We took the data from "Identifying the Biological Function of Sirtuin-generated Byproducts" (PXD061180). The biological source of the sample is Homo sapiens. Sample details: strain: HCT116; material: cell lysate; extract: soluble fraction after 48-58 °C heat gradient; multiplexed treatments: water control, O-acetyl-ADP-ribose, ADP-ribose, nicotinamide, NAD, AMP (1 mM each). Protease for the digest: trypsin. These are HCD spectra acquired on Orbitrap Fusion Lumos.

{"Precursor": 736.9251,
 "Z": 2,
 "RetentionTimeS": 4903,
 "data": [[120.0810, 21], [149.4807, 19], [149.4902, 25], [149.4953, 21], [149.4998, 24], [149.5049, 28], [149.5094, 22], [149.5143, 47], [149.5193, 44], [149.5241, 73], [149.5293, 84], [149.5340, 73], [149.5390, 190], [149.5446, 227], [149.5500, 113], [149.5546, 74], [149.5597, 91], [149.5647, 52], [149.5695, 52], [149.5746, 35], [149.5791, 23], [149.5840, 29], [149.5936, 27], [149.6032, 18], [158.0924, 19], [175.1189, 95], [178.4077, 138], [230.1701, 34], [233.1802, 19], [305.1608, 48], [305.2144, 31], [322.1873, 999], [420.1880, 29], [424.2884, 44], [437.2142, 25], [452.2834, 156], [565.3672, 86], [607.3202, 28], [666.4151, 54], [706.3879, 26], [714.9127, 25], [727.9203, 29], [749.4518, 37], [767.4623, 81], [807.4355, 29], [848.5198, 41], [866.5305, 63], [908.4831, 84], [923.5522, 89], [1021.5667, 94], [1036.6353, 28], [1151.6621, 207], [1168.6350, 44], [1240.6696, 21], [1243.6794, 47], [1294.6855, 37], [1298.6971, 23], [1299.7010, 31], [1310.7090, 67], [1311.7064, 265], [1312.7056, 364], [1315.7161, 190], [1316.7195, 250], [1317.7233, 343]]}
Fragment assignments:
| m/z | ion |
|---|---|
| 120.0810 | immonium F |
| 158.0924 | y1-NH3 |
| 175.1189 | y1 |
| 305.1608 | y2-NH3 |
| 305.2144 | whole tag |
| 322.1873 | y2 |
| 420.1880 | y3-NH3 |
| 424.2884 | a1 |
| 437.2142 | y3 |
| 452.2834 | b1 |
| 565.3672 | b2 |
| 607.3202 | y5 |
| 666.4151 | b3 |
| 706.3879 | y6 |
| 727.9203 | p-H2O++ |
| 749.4518 | b4-H2O |
| 767.4623 | b4 |
| 807.4355 | y7 |
| 848.5198 | b5-H2O |
| 866.5305 | b5 |
| 908.4831 | y8 |
| 923.5522 | b6 |
| 1021.5667 | y9 |
| 1036.6353 | b7 |
| 1151.6621 | b8 |
Candidate: [TMTpro]-FITTVGIDFR
Estimated confidence: 99%
Mods: a TMTpro tag on the N-terminus; Theoretical neutral mass: 1471.8360 Da; Intensity explained: 43%; Bonds covered: 9 of 9; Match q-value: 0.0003; Order not fixed by the main ion series: none